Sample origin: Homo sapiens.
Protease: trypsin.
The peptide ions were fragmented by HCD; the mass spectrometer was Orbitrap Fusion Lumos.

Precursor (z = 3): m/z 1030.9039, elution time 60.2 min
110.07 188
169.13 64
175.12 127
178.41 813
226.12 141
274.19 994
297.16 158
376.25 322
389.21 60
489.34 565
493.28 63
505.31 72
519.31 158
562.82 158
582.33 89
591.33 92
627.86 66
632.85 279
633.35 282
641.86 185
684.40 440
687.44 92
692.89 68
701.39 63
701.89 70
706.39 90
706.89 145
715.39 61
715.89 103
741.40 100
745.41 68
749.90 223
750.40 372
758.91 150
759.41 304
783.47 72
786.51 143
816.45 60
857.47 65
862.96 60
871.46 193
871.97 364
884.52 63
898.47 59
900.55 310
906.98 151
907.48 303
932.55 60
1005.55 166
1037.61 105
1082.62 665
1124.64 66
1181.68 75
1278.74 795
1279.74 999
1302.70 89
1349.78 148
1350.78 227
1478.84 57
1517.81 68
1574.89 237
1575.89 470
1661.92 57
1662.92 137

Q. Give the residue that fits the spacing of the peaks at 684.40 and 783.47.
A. gap=99.07; residue=valine (V); residue mass=99.07

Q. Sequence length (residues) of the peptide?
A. It has 27 residues.

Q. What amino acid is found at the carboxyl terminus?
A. Arginine (R).

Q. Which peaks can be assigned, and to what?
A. y1+ (175.12); y2+ (274.19); y3+ (389.21); y6+ (684.40); y7+ (783.47); y8+ (884.52); y10+ (1082.62); y12+ (1278.74); y13+ (1349.78); y15+ (1574.89); y16+ (1661.92); b1+ (376.25); b2+ (489.34); b4+ (687.44); b5+ (786.51); b6+ (900.55); b7+ (1037.61); b7++ (519.31); b8+ (1124.64); b8++ (562.82); b9++ (591.33); b10++ (641.86); b11++ (715.39); b12++ (758.91); b14++ (871.46); b15++ (906.98); b9-H2O++ (582.33); b10-H2O++ (632.85); b11-H2O++ (706.39); b12-H2O++ (749.90); b14-NH3++ (862.96); b15-NH3++ (898.47); PQ internal (226.12); PQA internal (297.16); PQAPV internal (493.28); immonium H (110.07); b10-H2O++ M+1 (633.35); b11-H2O++ M+1 (706.89); b11++ M+1 (715.89); b12-H2O++ M+1 (750.40); b14++ M+1 (871.97); b15++ M+1 (907.48); y12+ M+1 (1279.74); y13+ M+1 (1350.78)

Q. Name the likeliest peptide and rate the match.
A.
#1 [TMTpro]-AIPTVNHSGTFSPQAPVPTTVPVVDVR [firm, 99%]